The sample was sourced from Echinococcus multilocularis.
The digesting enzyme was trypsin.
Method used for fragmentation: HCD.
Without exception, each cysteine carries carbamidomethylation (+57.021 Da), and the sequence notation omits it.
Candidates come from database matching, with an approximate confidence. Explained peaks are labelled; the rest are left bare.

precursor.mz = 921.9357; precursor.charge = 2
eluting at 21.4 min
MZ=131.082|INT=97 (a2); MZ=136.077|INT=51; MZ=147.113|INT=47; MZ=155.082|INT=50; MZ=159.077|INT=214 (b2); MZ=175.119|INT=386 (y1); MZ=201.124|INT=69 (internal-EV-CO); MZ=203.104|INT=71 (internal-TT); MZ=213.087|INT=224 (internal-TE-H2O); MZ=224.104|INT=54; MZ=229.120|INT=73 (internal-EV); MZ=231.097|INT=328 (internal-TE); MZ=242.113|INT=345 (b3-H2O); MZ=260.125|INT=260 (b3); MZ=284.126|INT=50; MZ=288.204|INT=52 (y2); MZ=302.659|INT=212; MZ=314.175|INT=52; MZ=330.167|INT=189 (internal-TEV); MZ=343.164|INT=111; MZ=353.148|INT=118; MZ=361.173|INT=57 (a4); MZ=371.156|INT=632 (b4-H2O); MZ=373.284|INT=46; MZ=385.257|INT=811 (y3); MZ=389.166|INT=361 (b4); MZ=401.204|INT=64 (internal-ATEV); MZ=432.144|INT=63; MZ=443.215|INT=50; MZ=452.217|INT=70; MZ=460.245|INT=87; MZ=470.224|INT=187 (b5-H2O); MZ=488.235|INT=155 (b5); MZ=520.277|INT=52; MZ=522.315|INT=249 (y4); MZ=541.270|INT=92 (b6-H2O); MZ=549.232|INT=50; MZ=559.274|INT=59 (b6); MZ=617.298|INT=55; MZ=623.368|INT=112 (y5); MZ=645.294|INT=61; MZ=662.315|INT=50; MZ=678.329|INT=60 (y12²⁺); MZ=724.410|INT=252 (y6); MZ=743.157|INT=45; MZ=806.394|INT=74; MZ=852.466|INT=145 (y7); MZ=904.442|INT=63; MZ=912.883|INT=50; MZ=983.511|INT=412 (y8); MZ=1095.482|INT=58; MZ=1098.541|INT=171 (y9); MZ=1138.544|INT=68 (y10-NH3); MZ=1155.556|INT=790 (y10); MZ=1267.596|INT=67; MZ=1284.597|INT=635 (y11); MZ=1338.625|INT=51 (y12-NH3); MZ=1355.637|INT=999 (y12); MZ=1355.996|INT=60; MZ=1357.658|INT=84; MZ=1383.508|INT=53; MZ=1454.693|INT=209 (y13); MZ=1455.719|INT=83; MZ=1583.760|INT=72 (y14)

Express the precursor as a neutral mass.
The calculation (m/z − 1.00728) × 2 returns 1841.857 Da.

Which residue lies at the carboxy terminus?
R (arginine).

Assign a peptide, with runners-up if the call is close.
1. SATEVAEGDMQTTHPIR, 0.99

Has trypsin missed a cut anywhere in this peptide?
None were missed.

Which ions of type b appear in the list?
b2, b3, b4, b5 and b6.

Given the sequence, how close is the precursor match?
Theory gives m/z 921.9362; the error is then -0.5 ppm.

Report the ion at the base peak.
Ion y12 is the peak at m/z 1355.637: the last 12 residues (AEGDMQTTHPIR), charge 1+.